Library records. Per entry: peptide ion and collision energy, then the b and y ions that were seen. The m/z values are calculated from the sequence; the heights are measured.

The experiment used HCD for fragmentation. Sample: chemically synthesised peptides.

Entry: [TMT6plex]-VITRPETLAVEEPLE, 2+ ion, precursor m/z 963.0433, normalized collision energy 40
148.0604 [16] (y1)
261.1445 [69] (y2)
329.2386 [52] (b1)
358.1973 [54] (y3)
442.3227 [30] (b2)
513.8109 [13] (b7++)
543.3704 [14] (b3)
570.3529 [38] (b8++)
605.8715 [100] (b9++)
655.4057 [56] (b10++)
699.4715 [15] (b4)
719.9270 [90] (b11++)
784.4483 [31] (b12++)
832.9747 [6] (b13++)
925.5668 [10] (b6)
1026.6145 [5] (b7)
1139.6986 [6] (b8)
1210.7357 [19] (b9)
1309.8041 [6] (b10)
1438.8467 [15] (b11)
1567.8893 [4] (b12)
1596.8479 [2] (y14)

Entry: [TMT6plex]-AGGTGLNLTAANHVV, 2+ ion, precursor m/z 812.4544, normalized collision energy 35
217.1547 [4] (y2)
301.2073 [16] (b1)
354.2136 [34] (y3)
358.2288 [7] (b2)
415.2502 [7] (b3)
468.2565 [9] (y4)
516.2979 [15] (b4)
526.2984 [2] (y10++)
539.2936 [6] (y5)
573.3194 [33] (b5)
610.3307 [5] (y6)
686.4034 [48] (b6)
704.3807 [69] (b13++)
711.3784 [4] (y7)
753.9149 [16] (b14++)
800.4464 [93] (b7)
913.5305 [50] (b8)
1014.5781 [45] (b9)
1085.6152 [44] (b10)
1156.6523 [45] (b11)
1209.6586 [2] (y12)
1270.6953 [100] (b12)
1323.7015 [2] (y14)

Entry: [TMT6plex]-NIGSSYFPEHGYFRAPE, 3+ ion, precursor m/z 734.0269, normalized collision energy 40
148.0604 [10] (y1)
245.1132 [47] (y2)
316.1503 [8] (y3)
344.2131 [40] (b1)
457.2972 [30] (b2)
472.2514 [7] (y4)
488.7354 [21] (y8++)
514.3187 [26] (b3)
601.3507 [39] (b4)
619.3198 [12] (y5)
688.3827 [100] (b5)
782.3832 [16] (y6)
839.4046 [74] (y7)
851.4460 [46] (b6)
976.4636 [29] (y8)
998.5145 [19] (b7)
1105.5061 [8] (y9)
1202.5588 [23] (y10)

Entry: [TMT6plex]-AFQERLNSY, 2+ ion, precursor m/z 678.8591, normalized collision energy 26
182.0812 [14] (y1)
269.1132 [40] (y2)
301.2073 [81] (b1)
383.1561 [13] (y3)
431.2426 [70] (b5++)
448.2757 [44] (b2)
487.7847 [23] (b6++)
544.8062 [69] (b7++)
576.3343 [50] (b3)
588.3221 [100] (b8++)
652.3413 [77] (y5)
705.3769 [94] (b4)
781.3839 [17] (y6)
861.4780 [8] (b5)
909.4424 [31] (y7)
1056.5109 [88] (y8)

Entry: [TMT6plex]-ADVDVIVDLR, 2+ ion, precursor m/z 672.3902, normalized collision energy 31
175.1190 [7] (y1)
288.2030 [100] (y2)
301.2073 [2] (b1)
416.2343 [10] (b2)
515.3027 [2] (b3)
630.3297 [20] (b4)
714.4509 [11] (y6)
729.3980 [11] (b5)
842.4821 [11] (b6)
928.5462 [5] (y8)
941.5505 [3] (b7)
1043.5731 [3] (y9)
1056.5775 [78] (b8)

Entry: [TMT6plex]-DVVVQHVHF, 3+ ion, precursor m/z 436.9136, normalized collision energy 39
166.0863 [11] (y1)
270.1399 [3] (y4++)
303.1452 [54] (y2)
345.1971 [80] (b1)
402.2136 [6] (y3)
444.2656 [100] (b2)
454.2636 [4] (b6++)
539.2725 [3] (y4)
543.3340 [52] (b3)
642.4024 [10] (b4)
770.4610 [10] (b5)

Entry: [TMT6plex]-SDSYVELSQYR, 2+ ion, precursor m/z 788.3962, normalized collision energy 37
175.1190 [100] (y1)
317.2022 [25] (b1)
432.2292 [63] (b2)
466.2408 [5] (y3)
519.2612 [20] (b3)
529.2693 [4] (y8++)
553.2729 [8] (y4)
666.3569 [38] (y5)
682.3245 [70] (b4)
781.3929 [48] (b5)
795.3995 [15] (y6)
894.4680 [13] (y7)
910.4355 [87] (b6)
1023.5196 [20] (b7)
1057.5312 [12] (y8)
1110.5516 [13] (b8)
1144.5634 [63] (y9)
1238.6102 [8] (b9)
1259.5902 [14] (y10)
1401.6736 [11] (b10)

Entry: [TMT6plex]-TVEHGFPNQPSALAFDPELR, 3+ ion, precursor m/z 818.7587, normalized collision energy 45
175.1190 [33] (y1)
288.2030 [50] (y2)
331.2179 [25] (b1)
348.6975 [51] (b4++)
377.2083 [42] (b5++)
417.2456 [1] (y3)
430.2863 [25] (b2)
450.7425 [5] (b6++)
514.2984 [100] (y4)
556.2903 [2] (b8++)
559.3289 [95] (b3)
696.3878 [16] (b4)
753.4092 [27] (b5)
776.3937 [2] (y6)
847.4308 [4] (y7)
900.4777 [8] (b6)
960.5149 [2] (y8)
1031.5520 [1] (y9)
1118.5841 [2] (y10)
1215.6368 [3] (y11)

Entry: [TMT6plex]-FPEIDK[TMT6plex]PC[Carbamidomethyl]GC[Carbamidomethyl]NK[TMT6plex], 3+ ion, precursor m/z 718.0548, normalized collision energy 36
376.2757 [26] (y1)
377.2386 [76] (b1)
474.2914 [2] (b2)
482.7307 [6] (y6++)
490.3187 [7] (y2)
594.8551 [18] (b6++)
603.3340 [13] (b3)
643.3815 [3] (b7++)
661.3597 [94] (y7++)
707.3708 [15] (y4)
716.4180 [6] (b4)
718.8732 [8] (y8++)
723.3968 [3] (b8++)
751.9075 [1] (b9++)
775.4152 [17] (y9++)
831.4450 [51] (b5)
831.9229 [2] (b10++)
839.9365 [4] (y10++)
867.4014 [8] (y5)
888.4629 [100] (y11++)
964.4542 [61] (y6)
1188.7029 [2] (b6)
1321.7120 [3] (y7)
1436.7390 [3] (y8)

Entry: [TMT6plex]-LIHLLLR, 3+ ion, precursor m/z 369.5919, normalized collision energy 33
175.1190 [30] (y1)
288.2030 [18] (y2)
297.2023 [25] (b3++)
326.2187 [10] (y5++)
343.2543 [66] (b1)
353.7443 [4] (b4++)
382.7607 [1] (y6++)
401.2871 [56] (y3)
410.2863 [1] (b5++)
456.3383 [100] (b2)
514.3712 [59] (y4)
593.3973 [20] (b3)
651.4301 [6] (y5)
764.5141 [1] (y6)

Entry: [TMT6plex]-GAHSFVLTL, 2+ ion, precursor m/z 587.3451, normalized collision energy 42
132.1019 [3] (y1)
233.1496 [10] (y2)
287.1917 [2] (b1)
291.6635 [100] (b4++)
358.2288 [15] (b2)
365.1977 [29] (b5++)
414.7319 [5] (b6++)
495.2877 [15] (b3)
582.3197 [19] (b4)
729.3881 [8] (b5)
828.4565 [3] (b6)

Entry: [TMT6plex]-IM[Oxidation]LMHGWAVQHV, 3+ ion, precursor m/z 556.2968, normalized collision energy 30
255.1452 [75] (y2)
343.2543 [12] (b1)
383.2037 [10] (y3)
436.2402 [37] (b5++)
464.7509 [48] (b6++)
467.2381 [26] (y8++)
482.2722 [10] (y4)
490.2897 [14] (b2)
553.3093 [13] (y5)
557.7906 [27] (b7++)
593.3091 [100] (b8++)
603.3737 [31] (b3)
642.8434 [73] (b9++)
706.8726 [94] (b10++)
734.4142 [44] (b4)
739.3886 [18] (y6)
796.4100 [42] (y7)
871.4731 [10] (b5)
933.4689 [10] (y8)

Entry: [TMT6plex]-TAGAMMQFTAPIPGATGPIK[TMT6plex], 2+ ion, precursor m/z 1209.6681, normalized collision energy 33
331.2179 [9] (b1)
376.2757 [33] (y1)
402.2550 [10] (b2)
459.2765 [6] (b3)
530.3136 [20] (b4)
586.4125 [18] (y3)
643.4340 [27] (y4)
661.3541 [25] (b5)
744.4817 [19] (y5)
792.3945 [21] (b6)
815.5188 [6] (y6)
872.5403 [3] (y7)
920.4531 [29] (b7)
969.5930 [100] (y8)
1067.5215 [20] (b8)
1082.6771 [2] (y9)
1168.5692 [21] (b9)
1179.7299 [38] (y10)
1239.6063 [30] (b10)
1250.7670 [11] (y11)
1336.6591 [3] (b11)
1351.8147 [6] (y12)
1449.7432 [16] (b12)
1498.8831 [5] (y13)
1626.9417 [1] (y14)
1757.9822 [1] (y15)